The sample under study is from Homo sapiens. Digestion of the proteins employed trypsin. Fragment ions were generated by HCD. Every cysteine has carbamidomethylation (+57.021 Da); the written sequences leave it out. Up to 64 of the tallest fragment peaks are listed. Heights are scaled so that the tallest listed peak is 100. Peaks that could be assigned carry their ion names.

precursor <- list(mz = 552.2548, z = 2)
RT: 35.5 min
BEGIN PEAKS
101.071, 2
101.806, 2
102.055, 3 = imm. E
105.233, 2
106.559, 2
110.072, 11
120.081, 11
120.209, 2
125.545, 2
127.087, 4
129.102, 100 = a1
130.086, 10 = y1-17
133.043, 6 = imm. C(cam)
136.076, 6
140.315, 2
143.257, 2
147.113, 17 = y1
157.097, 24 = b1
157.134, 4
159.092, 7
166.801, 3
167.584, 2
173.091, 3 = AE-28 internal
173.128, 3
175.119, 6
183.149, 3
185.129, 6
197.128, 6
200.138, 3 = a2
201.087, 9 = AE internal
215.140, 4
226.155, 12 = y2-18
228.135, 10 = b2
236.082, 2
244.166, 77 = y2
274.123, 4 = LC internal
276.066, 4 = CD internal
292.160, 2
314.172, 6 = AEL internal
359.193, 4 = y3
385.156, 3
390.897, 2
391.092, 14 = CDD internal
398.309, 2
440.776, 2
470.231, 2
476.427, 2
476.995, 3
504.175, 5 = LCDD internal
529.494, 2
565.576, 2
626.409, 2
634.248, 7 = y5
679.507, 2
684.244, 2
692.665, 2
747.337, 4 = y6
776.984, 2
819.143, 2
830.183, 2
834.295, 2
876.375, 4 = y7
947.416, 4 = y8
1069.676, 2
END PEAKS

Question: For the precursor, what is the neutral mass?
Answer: It is 1102.495 Da, since (m/z − 1.00728) × 2 gives that value.

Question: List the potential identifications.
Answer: [Carbamyl]-IAELCDDPK
Certainty: very strong, 99%

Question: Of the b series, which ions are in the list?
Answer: b1 and b2.

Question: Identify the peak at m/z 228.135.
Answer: The ion observed at m/z 228.135 is b2. It represents the first 2 residues (IA), charge 1+.